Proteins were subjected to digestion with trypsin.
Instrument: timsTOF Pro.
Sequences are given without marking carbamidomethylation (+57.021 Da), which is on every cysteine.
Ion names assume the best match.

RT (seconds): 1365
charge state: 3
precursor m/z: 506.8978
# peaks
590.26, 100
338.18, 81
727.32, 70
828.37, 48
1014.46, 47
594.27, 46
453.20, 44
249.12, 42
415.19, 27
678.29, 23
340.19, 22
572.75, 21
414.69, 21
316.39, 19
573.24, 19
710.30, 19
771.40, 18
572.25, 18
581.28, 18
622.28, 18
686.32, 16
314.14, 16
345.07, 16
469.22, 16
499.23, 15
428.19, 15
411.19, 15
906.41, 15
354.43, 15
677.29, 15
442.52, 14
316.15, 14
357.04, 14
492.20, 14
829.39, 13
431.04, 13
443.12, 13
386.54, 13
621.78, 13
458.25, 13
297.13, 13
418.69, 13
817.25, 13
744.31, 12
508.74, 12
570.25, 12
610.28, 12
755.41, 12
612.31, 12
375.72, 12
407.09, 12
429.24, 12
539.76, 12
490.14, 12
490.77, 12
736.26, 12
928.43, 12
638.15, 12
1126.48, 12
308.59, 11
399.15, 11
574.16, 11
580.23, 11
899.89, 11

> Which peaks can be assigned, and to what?
* 338.18 = y2 +YR
* 453.20 = y3 +D
* 590.26 = y4 +H
* 727.32 = y5 +H
* 828.37 = y6 +T
* 414.69 = y6++
* 1014.46 = y8 +SV
* 572.25 = y9++ +E
* 686.32 = y11++ +EV
* 573.24 = y4-NH3
* 710.30 = y5-NH3
* 499.23 = y8-NH3++
* 1126.48 = y9-NH3
* 677.29 = y11-H2O++
* 249.12 = a2
* 316.15 = VES internal
* 572.75 = y9++ 13C

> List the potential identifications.
FEVESVTHHDYR (confidence 99%)